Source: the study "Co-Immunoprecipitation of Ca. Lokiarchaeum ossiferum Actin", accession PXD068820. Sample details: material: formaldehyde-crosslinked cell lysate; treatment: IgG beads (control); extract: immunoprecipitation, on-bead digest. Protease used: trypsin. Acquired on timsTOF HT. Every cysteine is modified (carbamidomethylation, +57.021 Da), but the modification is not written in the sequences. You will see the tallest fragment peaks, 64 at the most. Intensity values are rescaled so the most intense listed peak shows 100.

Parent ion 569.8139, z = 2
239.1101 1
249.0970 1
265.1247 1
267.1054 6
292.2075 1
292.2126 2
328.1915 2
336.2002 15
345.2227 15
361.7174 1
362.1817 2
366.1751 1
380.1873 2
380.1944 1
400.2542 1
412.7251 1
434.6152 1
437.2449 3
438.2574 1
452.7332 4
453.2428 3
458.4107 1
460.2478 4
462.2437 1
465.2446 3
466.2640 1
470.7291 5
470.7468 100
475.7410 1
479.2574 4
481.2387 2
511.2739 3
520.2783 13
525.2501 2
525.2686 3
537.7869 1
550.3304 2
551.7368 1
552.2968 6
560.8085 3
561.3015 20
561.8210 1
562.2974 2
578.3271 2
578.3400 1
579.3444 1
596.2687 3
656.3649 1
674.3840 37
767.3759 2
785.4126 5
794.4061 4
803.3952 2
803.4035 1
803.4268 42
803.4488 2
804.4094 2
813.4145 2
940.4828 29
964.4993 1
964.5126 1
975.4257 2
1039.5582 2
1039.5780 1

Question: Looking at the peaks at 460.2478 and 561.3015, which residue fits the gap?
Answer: Taking the difference yields 101.0537, in agreement with threonine (T), residue mass 101.0477.

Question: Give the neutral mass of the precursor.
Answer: 1137.613 Da, i.e. (m/z − 1.00728) × 2.

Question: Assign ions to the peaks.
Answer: 470.7468 y8(2+), 803.4268 y7, 674.3840 y6, 940.4828 y8, 561.3015 y5, 345.2227 y3, 336.2002 b3, 520.2783 y9(2+), 785.4126 y7-H2O, 479.2574 internal VHEL, 794.4061 b7, 460.2478 y4, 465.2446 b4, 560.8085 parent-H2O(2+), 511.2739 y9-H2O(2+), 1039.5582 y9, 362.1817 internal HEL-H2O, 328.1915 y3-NH3, 578.3271 b5, 550.3304 a5, 481.2387 internal HELT, 656.3649 y6-H2O, 964.5126 b9, 366.1751 internal VHE, 380.1944 internal HEL

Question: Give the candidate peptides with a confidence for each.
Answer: VVHELTDGIR, confident

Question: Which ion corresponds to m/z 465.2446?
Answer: m/z 465.2446: b4, the first 4 residues (VVHE), charge 1+.

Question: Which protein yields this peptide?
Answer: Dihydrolipoyl dehydrogenase (NEF87_001197, A0ABY6HN38), residues 96 to 105.

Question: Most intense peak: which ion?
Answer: Assignment for m/z 470.7468: y8(2+), i.e. the last 8 residues (HELTDGIR), charge 2+.